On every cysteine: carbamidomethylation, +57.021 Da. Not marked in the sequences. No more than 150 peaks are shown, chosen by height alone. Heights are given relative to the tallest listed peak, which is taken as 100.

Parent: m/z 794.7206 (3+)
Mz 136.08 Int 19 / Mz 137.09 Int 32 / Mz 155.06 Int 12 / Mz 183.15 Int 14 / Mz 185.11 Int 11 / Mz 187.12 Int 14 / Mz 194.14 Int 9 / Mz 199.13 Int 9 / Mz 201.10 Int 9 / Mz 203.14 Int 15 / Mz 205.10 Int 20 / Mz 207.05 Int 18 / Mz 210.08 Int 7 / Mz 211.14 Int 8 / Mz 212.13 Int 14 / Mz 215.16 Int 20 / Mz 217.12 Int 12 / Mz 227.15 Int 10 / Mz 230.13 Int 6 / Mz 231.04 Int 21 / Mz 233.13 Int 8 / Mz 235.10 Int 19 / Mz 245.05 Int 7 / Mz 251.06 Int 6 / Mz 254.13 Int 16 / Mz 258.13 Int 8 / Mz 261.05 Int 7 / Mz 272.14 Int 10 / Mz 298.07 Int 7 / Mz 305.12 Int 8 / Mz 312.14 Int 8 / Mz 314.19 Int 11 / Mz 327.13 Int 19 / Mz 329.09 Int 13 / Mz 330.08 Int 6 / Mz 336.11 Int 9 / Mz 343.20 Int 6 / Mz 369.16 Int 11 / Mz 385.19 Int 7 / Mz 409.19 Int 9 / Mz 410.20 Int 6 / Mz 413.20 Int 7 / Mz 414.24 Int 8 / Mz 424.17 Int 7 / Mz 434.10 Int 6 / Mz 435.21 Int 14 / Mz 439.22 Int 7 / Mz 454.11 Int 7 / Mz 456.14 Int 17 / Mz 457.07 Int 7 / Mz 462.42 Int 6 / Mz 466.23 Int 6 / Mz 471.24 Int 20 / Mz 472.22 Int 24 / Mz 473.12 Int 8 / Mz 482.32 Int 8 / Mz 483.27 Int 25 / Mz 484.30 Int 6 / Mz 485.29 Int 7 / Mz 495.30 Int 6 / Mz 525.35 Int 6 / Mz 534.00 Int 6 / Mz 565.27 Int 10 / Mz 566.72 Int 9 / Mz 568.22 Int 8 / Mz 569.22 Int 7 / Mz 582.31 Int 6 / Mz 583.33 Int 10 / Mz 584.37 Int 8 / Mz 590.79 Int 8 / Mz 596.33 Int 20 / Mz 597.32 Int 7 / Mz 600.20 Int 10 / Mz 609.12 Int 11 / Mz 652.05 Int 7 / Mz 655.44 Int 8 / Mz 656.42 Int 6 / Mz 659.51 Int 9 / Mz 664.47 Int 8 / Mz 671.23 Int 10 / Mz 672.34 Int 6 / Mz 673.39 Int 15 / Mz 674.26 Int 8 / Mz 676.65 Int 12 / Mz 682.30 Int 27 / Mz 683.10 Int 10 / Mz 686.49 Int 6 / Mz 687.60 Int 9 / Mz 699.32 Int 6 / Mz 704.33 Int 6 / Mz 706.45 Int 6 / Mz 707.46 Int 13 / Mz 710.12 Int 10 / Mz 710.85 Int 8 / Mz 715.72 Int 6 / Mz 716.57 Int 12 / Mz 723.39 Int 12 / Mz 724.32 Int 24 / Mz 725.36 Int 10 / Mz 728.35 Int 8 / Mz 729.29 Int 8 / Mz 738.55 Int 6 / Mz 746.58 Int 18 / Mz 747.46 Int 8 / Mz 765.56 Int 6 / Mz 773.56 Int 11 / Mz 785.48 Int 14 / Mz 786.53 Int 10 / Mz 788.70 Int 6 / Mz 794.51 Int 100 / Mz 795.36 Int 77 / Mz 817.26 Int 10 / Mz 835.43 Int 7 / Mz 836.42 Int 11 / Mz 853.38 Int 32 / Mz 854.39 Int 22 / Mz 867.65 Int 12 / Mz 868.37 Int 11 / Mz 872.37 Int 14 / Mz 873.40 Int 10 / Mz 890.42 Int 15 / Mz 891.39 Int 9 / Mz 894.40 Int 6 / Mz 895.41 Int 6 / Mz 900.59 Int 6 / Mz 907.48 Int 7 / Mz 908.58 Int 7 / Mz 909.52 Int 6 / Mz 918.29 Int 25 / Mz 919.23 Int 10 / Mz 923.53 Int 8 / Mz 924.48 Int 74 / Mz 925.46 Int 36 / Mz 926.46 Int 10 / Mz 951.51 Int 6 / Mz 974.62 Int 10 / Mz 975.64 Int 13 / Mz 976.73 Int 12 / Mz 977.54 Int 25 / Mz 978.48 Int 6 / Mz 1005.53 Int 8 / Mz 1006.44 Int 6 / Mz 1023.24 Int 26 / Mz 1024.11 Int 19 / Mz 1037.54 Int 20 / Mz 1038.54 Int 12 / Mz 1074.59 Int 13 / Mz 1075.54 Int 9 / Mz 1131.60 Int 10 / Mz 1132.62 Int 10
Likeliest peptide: EGK(+8)PYYGSPNDEIAEQINDVK(+8) (0.99)
Modifications: a heavy SILAC label on K3 and a heavy SILAC label on K21 | Formula: C91[13C]12H156N22[15N]4O38 | Mass error: +1.8 ppm | Intensity explained: 28% | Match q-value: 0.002 | Source protein: DNA topoisomerase 2 (TOP2, P06786) | Measured neutral mass: 2381.140 Da
Ion assignments: 136.08: Imm-Y, 137.09: y1-H2O, 155.06: y1, 187.12: b2, 254.13: y2, 305.12: b3-H2O, 369.16: y3, 466.23: y4-NH3, 483.27: y4, 484.30: y4 M+1, 565.27: b5-H2O, 583.33: b5, 596.33: y5, 597.32: y5 M+1, 673.39: b12^2, 724.32: y6, 725.36: y6 M+1, 728.35: b6-H2O, 765.56: b14^2, 835.43: y7-H2O, 836.42: y7-NH3, 853.38: y7, 854.39: y7 M+1, 872.37: b8-H2O, 890.42: b8, 891.39: b8 M+1, 900.59: y16^2, 907.48: y8-NH3, 924.48: y8, 925.46: y8 M+1, 1037.54: y9, 1038.54: y9 M+1

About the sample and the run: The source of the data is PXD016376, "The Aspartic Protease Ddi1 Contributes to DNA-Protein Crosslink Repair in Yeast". Sample from Saccharomyces cerevisiae. Experimental condition: material: chromatin fraction. Peptides were produced with trypsin as the protease. The instrument in this experiment was Orbitrap Fusion; ions were fragmented by HCD. Fragment masses are of low resolution, good to about 0.5 m/z.